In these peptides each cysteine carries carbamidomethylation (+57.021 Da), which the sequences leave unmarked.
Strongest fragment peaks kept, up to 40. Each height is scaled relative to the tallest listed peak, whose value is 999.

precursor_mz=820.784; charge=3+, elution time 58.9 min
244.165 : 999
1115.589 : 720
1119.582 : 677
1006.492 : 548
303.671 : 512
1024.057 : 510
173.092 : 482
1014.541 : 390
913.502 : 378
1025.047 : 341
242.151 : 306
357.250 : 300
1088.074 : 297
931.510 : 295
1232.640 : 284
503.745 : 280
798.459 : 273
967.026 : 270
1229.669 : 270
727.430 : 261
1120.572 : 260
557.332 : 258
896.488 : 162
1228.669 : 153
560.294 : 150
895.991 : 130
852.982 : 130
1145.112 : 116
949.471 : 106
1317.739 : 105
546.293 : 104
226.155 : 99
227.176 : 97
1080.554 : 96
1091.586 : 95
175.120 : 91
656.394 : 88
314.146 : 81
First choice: no peptide assigned

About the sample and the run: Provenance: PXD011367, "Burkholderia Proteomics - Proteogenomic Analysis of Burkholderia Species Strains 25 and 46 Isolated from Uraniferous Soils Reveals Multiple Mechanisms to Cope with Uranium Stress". Source species: Burkholderia sp. H5.7(2011). Sample conditions: strain: SRS-46; genome: SAMN08567954; material: cells; treatment: uranyl nitrate; dose: 1000 µM uranium; time: 1 day; medium: 4 M medium with 0.04% yeast extract. Proteins were proteolysed with trypsin. Acquisition was done on Q Exactive.